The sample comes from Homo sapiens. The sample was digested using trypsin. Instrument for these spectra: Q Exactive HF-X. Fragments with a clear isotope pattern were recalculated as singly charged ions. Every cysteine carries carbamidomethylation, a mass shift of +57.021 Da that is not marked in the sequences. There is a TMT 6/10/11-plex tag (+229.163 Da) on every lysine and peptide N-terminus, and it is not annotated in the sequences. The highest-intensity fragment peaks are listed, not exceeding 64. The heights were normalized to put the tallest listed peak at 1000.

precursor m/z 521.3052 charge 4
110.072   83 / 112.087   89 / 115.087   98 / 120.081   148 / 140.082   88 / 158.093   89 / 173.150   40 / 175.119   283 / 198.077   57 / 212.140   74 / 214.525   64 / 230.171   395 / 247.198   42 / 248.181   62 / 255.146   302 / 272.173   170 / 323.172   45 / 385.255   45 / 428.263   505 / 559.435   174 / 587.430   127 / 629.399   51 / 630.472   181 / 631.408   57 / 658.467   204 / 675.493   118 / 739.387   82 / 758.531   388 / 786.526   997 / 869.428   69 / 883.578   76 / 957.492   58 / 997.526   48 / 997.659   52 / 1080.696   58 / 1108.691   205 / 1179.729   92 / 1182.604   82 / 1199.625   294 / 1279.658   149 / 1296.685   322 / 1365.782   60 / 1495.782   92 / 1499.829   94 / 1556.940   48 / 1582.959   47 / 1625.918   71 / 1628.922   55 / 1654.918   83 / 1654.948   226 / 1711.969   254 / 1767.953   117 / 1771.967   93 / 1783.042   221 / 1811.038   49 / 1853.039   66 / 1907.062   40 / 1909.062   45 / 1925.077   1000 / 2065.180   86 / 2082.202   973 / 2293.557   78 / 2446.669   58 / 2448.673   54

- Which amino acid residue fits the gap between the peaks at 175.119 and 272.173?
  A difference of 97.054 is observed; it matches proline (P), residue mass 97.053.

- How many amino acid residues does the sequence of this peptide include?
  Peptide length = 15 residues.

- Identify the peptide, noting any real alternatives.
  KAQPPQAFRGDGVPR (confidence 99%)

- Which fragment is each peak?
  b3 = 786.526 | precursor = 2082.202 | y4 = 428.263 | tag ion = 230.171 | a3 = 758.531 | y12 = 1296.685 | y2-NH3 = 255.146 | y11 = 1199.625 | y1 = 175.119 | b12 = 1711.969 | b11 = 1654.948 | a13 = 1783.042 | b6 = 1108.691 | b2 = 658.467 | a2 = 630.472 | a1 = 559.435 | y2 = 272.173 | y12-NH3 = 1279.658 | imm(F) = 120.081 | b1 = 587.430 | y14 = 1495.782 | b7 = 1179.729 | y1-NH3 = 158.093 | imm(R-NH3) = 112.087 | y7-NH3 = 739.387 | y11-NH3 = 1182.604 | b4 = 883.578 | y9-NH3 = 957.492 | a6 = 1080.696 | b13 = 1811.038 | b3-NH3++ = 385.255 | QPP internal = 323.172

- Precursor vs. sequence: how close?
  The calculated m/z comes out at 521.3048, for an error of +0.8 ppm.